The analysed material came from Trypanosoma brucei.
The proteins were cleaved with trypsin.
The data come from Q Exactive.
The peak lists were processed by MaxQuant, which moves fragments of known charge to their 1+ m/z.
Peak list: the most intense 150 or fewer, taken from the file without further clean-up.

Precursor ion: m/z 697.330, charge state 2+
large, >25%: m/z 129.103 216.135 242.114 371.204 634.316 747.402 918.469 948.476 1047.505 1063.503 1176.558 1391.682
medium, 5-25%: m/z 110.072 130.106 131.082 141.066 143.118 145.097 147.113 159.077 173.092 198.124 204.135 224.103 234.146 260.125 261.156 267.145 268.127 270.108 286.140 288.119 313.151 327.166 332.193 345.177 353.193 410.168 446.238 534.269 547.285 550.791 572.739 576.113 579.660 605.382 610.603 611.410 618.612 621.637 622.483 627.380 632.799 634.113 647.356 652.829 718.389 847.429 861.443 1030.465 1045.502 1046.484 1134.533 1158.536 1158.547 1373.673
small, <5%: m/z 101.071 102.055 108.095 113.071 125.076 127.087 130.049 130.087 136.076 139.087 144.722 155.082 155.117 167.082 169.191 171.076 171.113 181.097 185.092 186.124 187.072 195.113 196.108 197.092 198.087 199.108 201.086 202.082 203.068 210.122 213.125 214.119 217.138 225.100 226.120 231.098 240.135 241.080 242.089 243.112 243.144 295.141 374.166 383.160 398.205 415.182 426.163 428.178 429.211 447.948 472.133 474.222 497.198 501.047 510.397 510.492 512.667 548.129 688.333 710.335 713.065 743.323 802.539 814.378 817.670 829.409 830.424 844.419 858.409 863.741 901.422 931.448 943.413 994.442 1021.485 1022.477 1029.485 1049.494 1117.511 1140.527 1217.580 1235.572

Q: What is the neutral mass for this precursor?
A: By the relation M = (m/z − 1.00728) × 2, M is 1392.645 Da.

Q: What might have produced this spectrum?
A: GTTADSNLSTNAGGK
Confidence in the match: high
Close rivals: none found

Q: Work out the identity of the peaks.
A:
147.113,y1
204.135,y2
261.156,y3
332.193,y4
446.238,y5
547.285,y6
634.316,y7
747.402,y8
861.443,y9
948.476,y10
1063.503,y11
1134.533,y12
159.077,b2
260.125,b3
129.103,y1-H2O
130.087,y1-NH3
186.124,y2-H2O
243.144,y3-H2O
429.211,y5-NH3
844.419,y9-NH3
931.448,y10-NH3
1045.502,y11-H2O
1046.484,y11-NH3
1117.511,y12-NH3
1217.580,y13-H2O
141.066,b2-H2O
242.114,b3-H2O
313.151,b4-H2O
428.178,b5-H2O
743.323,b8-NH3
131.082,a2
688.333,precursor-H2O^2+
270.108,internal TAD-H2O
288.119,internal TAD
374.166,internal STNA
130.106,y1-H2O isotope

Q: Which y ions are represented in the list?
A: y1, y2, y3, y4, y5, y6, y7, y8, y9, y10, y11 and y12.

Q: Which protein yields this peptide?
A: Uncharacterized protein (Tb06.30P15.460, Q586H3), residues 100 to 114.

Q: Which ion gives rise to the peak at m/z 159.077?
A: The peak at m/z 159.077 is assigned to b2, which represents the first 2 residues (GT), charge 1+.